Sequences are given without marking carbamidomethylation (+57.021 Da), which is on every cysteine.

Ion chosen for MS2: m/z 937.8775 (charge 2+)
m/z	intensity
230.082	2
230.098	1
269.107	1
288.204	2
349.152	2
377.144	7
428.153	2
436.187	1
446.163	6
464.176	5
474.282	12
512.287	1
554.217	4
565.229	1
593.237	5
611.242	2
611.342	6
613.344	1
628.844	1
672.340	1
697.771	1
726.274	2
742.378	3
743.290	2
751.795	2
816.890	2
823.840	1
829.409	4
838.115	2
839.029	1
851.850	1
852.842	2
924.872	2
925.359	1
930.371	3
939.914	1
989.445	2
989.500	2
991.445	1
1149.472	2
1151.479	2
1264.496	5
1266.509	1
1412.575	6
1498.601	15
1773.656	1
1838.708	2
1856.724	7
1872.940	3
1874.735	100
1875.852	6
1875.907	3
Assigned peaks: y2 at 288.204, y3 at 474.282, y4 at 611.342, y5 at 742.378, y6 at 829.409, y7 at 989.445, y8 at 1149.472, y9 at 1264.496, y11 at 1498.601, y13^2 at 851.850, b4 at 377.144, b5 at 464.176, b6 at 611.242, b7 at 726.274, y10-NH3^2 at 697.771, b5-H2O at 446.163, b6-H2O at 593.237, a4 at 349.152, precursor at 1874.735
Ranked matches:
* [Formyl]-GSGFSFDCCSMHWIR (fairly confident, 85%)
Modifications: formylation on the N-terminus
Molecular formula: C80H111N23O24S3
Calculated monoisotopic mass: 1873.7334 Da
Matched intensity: 72%
Cleavages seen: 11 of 14

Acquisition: The sample: extract: PBS wash with protease inhibitors. Enzyme: trypsin. The mass spectrometer used for acquisition was timsTOF Pro.